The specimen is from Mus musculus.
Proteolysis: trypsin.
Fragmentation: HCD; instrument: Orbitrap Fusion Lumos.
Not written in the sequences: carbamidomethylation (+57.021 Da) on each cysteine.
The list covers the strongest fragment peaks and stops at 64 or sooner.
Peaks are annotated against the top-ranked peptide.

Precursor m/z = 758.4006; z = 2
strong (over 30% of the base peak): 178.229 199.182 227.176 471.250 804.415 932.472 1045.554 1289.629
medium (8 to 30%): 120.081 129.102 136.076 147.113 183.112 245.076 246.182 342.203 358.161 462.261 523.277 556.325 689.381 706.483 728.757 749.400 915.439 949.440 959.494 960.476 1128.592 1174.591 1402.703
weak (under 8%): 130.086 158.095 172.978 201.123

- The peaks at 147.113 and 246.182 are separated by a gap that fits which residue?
  They sit 99.069 apart, and that matches valine (V) (residue mass 99.068).

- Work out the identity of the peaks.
  1289.629 = y11; 932.472 = y8; 199.182 = a2; 1045.554 = y9; 471.250 = b4; 227.176 = b2; 804.415 = y7; 342.203 = b3; 358.161 = int LDE; 1174.591 = y10; 245.076 = int DE; 147.113 = y1; 462.261 = y4; 915.439 = y8-NH3; 689.381 = y6; 1402.703 = y12; 246.182 = y2; 183.112 = int LS-H2O; 749.400 = precursor-H2O 2+; 129.102 = y1-H2O; 523.277 = y9 2+; 201.123 = int LS; 130.086 = y1-NH3

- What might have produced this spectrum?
  ILDEIQDNLSEVK (prob. 99%)

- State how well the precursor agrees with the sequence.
  The calculated value is m/z 758.3987, and the resulting error is +2.5 ppm.

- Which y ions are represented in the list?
  y1, y2, y4, y6, y7, y8, y9, y10, y11 and y12.

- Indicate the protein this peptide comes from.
  Gag protein (Q9ERJ0), residues 28 to 40.

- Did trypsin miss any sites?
  Missed cleavages: none.